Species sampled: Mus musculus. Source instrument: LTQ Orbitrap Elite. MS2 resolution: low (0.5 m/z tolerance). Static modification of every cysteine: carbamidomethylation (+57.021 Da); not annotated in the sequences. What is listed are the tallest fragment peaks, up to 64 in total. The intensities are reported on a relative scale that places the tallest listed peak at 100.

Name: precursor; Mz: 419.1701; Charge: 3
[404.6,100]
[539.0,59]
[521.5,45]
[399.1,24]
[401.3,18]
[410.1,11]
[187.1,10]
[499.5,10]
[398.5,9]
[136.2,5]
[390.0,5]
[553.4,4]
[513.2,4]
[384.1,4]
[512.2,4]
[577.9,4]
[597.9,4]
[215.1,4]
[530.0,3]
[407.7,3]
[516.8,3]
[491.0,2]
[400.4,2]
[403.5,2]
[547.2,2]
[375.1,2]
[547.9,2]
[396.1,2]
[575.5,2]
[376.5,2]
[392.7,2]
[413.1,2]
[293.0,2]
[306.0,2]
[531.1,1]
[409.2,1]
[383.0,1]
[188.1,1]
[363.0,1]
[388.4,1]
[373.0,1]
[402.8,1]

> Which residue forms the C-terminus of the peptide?
Lysine (K)

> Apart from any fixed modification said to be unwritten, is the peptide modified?
Yes (phosphorylation on T6).

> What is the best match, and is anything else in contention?
DCKGAT[Phospho]HQMK
Confidence: 0.90

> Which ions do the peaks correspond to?
y6++: 398.5
y8++: 491.0

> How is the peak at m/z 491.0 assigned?
The ion at m/z 491.0 is y8++, corresponding to the last 8 residues (KGATHQMK), charge 2+.

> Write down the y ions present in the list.
y6 and y8.